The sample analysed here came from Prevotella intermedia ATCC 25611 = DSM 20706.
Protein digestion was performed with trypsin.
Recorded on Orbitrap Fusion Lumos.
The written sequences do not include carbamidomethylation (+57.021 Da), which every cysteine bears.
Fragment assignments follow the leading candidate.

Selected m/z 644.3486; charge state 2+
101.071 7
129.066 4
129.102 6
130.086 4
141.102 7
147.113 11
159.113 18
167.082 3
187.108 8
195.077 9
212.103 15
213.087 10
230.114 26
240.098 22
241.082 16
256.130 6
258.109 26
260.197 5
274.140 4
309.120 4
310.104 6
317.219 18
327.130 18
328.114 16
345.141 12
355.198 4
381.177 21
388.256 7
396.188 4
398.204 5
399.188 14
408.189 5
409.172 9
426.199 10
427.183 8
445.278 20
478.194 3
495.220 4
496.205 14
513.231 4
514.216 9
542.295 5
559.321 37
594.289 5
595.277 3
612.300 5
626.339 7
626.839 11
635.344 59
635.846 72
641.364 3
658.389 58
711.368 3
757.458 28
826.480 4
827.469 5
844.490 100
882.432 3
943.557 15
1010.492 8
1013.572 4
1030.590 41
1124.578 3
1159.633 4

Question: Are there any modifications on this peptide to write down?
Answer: No, nothing to report.

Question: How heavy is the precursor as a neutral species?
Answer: Computed: 1286.683 Da. Method: (m/z − 1.00728) × 2.

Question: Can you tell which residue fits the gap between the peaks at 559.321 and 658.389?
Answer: The distance between the peaks is 99.068, which fits the residue mass of valine (V), 99.068.

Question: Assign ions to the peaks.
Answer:
y1 +K 147.113
y2 +L 260.197
y3 +G 317.219
y4 +A 388.256
y5 +G 445.278
y6 +N 559.321
y7 +V 658.389
y8 +V 757.458
y9 +S 844.490
y10 +V 943.557
y11 +S 1030.590
y12 +E 1159.633
b2 +QE 258.109
b3 +S 345.141
y1-H2O 129.102
y1-NH3 130.086
y6-NH3 542.295
y7-NH3 641.364
y9-H2O 826.480
y9-NH3 827.469
y11-NH3 1013.572
b2-H2O 240.098
b2-NH3 241.082
b3-H2O 327.130
b3-NH3 328.114
b4-H2O 426.199
b4-NH3 427.183
b5-H2O 513.231
b5-NH3 514.216
b6-H2O 612.300
b7-H2O 711.368
b9-H2O 882.432
b11-H2O 1010.492
a1 101.071
a2 230.114
precursor-H2O^2 635.344
int GA 129.066
int SV-CO 159.113
int SV 187.108
int SVS-H2O 256.130
int SVS 274.140
precursor-H2O^2 iso1 635.846

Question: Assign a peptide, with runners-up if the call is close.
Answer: QESVSVVNGAGLK (prob. 99%)

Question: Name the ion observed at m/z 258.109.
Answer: What appears at m/z 258.109 is b2, namely the first 2 residues (QE), charge 1+.